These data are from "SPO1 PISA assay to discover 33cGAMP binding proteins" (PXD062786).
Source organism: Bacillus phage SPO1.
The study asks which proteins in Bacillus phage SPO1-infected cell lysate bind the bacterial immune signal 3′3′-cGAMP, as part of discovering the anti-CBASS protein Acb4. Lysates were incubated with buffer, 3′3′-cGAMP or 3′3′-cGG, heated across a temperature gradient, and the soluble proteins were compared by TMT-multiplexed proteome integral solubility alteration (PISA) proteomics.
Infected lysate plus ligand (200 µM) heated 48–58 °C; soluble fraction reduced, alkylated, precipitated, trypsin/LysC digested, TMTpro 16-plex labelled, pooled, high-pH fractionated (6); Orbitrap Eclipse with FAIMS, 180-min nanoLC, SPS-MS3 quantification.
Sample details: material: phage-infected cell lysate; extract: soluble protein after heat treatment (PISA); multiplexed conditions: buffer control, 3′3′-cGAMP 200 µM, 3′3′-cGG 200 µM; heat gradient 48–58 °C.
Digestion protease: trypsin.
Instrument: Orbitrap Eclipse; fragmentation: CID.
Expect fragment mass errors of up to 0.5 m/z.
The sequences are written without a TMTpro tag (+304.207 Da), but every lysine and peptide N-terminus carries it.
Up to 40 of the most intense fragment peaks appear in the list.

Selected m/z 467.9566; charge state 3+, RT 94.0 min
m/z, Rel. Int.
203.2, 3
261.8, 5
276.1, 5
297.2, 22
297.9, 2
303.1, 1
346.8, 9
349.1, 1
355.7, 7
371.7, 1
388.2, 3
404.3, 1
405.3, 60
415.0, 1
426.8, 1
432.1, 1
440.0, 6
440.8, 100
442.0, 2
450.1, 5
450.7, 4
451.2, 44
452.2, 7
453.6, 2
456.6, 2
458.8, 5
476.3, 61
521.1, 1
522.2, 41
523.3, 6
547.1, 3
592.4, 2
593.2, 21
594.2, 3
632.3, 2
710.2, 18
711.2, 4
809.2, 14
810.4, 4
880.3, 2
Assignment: EIYVAAK
ID confidence: secure, 99%
Formula: C53[13C]14H110N10[15N]4O17; Theoretical neutral mass: 1400.8524 Da; Precursor error: -3.2 ppm; Bond coverage: 5 of 6; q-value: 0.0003
Explained peaks:
261.8 → y2 2+
297.2 → y3 2+
346.8 → y4 2+
405.3 → b4 2+
440.8 → b5 2+
451.2 → y1
452.2 → y1 isotope
476.3 → b6 2+
522.2 → y2
523.3 → y2 isotope
547.1 → b2
593.2 → y3
594.2 → y3 isotope
710.2 → b3
711.2 → b3 isotope
809.2 → b4
810.4 → b4 isotope
880.3 → b5